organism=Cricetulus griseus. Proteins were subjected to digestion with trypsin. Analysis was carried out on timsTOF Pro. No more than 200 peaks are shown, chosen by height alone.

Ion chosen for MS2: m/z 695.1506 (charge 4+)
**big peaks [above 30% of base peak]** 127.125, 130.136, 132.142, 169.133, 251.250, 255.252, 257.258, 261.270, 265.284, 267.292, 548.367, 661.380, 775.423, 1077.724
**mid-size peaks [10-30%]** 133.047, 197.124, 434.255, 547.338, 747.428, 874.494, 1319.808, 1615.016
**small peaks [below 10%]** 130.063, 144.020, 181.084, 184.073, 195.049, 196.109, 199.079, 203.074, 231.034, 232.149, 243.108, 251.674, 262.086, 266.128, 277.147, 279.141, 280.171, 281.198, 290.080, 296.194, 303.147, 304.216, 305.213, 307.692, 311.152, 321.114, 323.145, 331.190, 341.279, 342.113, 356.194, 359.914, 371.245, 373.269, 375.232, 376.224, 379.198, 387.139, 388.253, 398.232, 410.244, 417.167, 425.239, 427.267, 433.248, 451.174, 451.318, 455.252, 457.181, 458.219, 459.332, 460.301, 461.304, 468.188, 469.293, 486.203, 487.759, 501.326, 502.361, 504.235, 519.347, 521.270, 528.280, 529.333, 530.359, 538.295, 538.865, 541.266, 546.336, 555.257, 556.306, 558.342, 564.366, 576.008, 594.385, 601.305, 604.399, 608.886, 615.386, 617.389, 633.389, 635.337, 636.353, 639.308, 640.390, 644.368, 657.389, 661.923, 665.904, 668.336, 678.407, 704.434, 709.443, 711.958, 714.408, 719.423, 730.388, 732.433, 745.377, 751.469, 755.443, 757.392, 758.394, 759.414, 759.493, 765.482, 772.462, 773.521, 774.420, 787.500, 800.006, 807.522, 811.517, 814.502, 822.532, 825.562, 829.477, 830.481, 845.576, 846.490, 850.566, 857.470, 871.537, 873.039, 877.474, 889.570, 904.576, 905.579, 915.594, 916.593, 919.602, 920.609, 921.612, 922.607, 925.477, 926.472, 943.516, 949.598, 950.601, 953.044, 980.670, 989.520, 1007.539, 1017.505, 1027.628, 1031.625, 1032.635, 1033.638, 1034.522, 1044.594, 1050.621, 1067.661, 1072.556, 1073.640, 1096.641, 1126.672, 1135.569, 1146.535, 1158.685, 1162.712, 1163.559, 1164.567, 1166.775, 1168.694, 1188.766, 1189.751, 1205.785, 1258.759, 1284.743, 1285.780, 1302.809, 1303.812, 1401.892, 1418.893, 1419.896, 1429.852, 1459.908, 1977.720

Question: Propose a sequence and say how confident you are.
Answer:
1. [TMTpro]-ELNNVC[Carbamidomethyl]EPVVNQPK[TMTpro]PK[TMTpro] - very strong

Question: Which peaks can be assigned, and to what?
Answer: 130.136 is reporter ion, 132.142 is reporter ion, 127.125 is reporter ion, 775.423 is b4, 661.380 is b3, 1077.724 is y4, 548.367 is y2, 434.255 is b1, 874.494 is b5, 547.338 is b2, 747.428 is a4, 1615.016 is y9, 758.394 is b4-NH3, 530.359 is y2-H2O, 1418.893 is y7, 633.389 is a3, 1419.896 is y7 iso1, 538.295 is internal PVVNQ, 305.213 is cleaved tag, 772.462 is internal NQPK[TMTpro], 857.470 is b5-NH3, 451.318 is y1, 1163.559 is b7, 980.670 is y3, 519.347 is a2, 1205.785 is y5, 486.203 is internal VC[Carbamidomethyl]EP, 529.333 is b2-H2O, 1034.522 is b6, 1303.812 is y6-NH3 iso1, 1302.809 is y6-NH3, 1135.569 is a7, 425.239 is internal EPVV, 1146.535 is b7-NH3, 359.914 is y4+++, 296.194 is internal PVV, 1017.505 is b6-NH3, 1164.567 is b7 iso1

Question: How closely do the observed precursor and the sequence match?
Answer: +0.2 ppm, based on a calculated m/z of 695.1505.

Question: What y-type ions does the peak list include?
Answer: y1, y2, y3, y4, y5, y7 and y9.

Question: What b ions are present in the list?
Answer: b1, b2, b3, b4, b5, b6 and b7.

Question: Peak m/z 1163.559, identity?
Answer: The peak at m/z 1163.559 is the ion b7, which here means the first 7 residues (ELNNVCE), charge 1+.